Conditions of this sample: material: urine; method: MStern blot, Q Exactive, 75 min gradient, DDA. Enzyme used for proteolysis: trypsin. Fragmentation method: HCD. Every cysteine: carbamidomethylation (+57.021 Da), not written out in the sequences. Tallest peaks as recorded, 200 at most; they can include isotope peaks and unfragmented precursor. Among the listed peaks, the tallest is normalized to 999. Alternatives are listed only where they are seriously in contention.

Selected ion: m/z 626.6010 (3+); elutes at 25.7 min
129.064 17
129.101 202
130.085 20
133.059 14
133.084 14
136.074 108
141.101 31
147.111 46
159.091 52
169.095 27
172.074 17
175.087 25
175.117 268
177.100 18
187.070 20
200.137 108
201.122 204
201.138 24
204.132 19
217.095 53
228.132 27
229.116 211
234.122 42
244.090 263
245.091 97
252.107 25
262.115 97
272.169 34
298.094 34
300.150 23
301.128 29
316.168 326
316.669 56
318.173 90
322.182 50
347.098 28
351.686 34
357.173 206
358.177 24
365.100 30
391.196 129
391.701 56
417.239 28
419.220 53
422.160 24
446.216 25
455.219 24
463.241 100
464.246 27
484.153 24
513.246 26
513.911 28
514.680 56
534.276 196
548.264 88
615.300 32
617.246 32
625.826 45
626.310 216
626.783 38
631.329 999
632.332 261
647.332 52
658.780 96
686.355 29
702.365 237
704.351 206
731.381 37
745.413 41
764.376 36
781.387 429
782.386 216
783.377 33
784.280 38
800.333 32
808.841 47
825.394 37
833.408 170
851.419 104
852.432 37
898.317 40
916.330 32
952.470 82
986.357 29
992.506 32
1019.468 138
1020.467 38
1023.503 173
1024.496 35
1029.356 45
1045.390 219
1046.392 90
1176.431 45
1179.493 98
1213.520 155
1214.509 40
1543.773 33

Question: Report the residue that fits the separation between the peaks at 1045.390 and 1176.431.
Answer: Observed difference: 131.041. Matching residue: methionine (M). Residue mass: 131.040.

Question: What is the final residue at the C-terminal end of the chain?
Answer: Arginine (R).

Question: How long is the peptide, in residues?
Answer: Peptide length = 15 residues.

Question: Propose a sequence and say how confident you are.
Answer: FNWNHCGEMAPACKR 90%

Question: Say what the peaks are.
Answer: 141.101 int. AP-CO, 159.091 imm W, 169.095 int. AP, 175.117 y1, 187.070 int. GE, 234.122 a2, 252.107 int. NH, 262.115 b2, 298.094 int. HC, 301.128 int. NW, 316.168 y5++, 316.669 y5++ M+1, 347.098 int. CGE, 351.686 y6++, 446.216 y3-NH3, 463.241 y3, 464.246 y3 M+1, 484.153 int. HCGE, 514.680 b8-NH3++, 534.276 y4, 631.329 y5, 632.332 y5 M+1, 658.780 y11++, 702.365 y6, 800.333 y13-NH3++, 808.841 y13++, 833.408 y7, 1019.468 y9, 1020.467 y9 M+1, 1045.390 b8, 1046.392 b8 M+1, 1176.431 b9, 1179.493 y10

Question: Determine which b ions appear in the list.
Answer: b2, b8 and b9.